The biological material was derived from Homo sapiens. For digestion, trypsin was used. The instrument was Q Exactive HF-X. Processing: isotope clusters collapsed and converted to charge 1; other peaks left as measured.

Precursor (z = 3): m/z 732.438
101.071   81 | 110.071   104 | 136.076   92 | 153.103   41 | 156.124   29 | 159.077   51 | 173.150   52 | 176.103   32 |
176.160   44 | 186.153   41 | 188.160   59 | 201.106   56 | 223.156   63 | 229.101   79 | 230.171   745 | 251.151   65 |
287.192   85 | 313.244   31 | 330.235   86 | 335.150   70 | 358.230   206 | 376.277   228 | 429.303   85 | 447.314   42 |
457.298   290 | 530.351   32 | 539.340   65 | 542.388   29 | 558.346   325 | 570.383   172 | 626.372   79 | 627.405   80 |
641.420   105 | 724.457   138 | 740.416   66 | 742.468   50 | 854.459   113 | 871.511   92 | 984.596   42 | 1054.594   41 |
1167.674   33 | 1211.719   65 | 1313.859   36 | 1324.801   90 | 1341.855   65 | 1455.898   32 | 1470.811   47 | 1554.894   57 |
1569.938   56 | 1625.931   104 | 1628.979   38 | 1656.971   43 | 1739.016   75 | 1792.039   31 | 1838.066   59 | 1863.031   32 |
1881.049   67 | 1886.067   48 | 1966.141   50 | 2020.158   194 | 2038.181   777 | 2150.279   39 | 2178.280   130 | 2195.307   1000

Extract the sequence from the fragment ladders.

For the precursor at m/z 732.438 in charge state 3+, the neutral mass is 2194.292 Da.

From the C-terminus, the y series, with water plus one proton (19.018) as its origin:
y1 376.277: +357.259 = K(+229.16)
y2 539.340: +163.063 = Y
y3 626.372: +87.032 = S
y4 740.416: +114.044 = N
y5 854.459: +114.043 = N
y6 1211.719: +357.260 = K(+229.16)
y7 1324.801: +113.082 = L/I
y9 1554.894: +230.093 = a gap that fits E + T, or M + V (order open)
y10 1625.931: +71.037 = A
y11 1739.016: +113.085 = L/I
How far from the last y ion to MH+? 456.28 = a gap that fits A + R, or L/I + N, or Q + V, after taking off the terminal +229.16 (order open)

Start at 1.007 (a proton) and follow the b series from the N-terminus:
b1 287.192: +286.185 = G with the terminal +229.16
b2 358.230: +71.038 = A
b3 457.298: +99.068 = V
b4 570.383: +113.085 = L/I
b5 641.420: +71.037 = A
b6 742.468: +101.048 = T
b7 871.511: +129.043 = E
b8 984.596: +113.085 = L/I
b9 1341.855: +357.259 = K(+229.16)
b10 1455.898: +114.043 = N
b11 1569.938: +114.040 = N
b12 1656.971: +87.033 = S
Step from the last b ion to MH+ less water: 520.32 = a gap that fits K(+229.16) + Y (order open)

The spectrum is assigned to (tmt)-GAVIATELK(tmt)NNSYK(tmt), calculated mass 2194.293 Da. Telling L from I takes more than these masses.

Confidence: 99%
Peak identities:
  376.277 y1
  539.340 y2
  626.372 y3
  740.416 y4
  854.459 y5
  1211.719 y6
  1324.801 y7
  1554.894 y9
  1625.931 y10
  1739.016 y11
  287.192 b1
  358.230 b2
  457.298 b3
  570.383 b4
  641.420 b5
  742.468 b6
  871.511 b7
  984.596 b8
  1341.855 b9
  1455.898 b10
  1569.938 b11
  1656.971 b12
  724.457 b6-H2O
  330.235 a2
  429.303 a3
  542.388 a4
  1313.859 a9
  1628.979 a12
  2195.307 p
  136.076 imm Y
  230.171 tag ion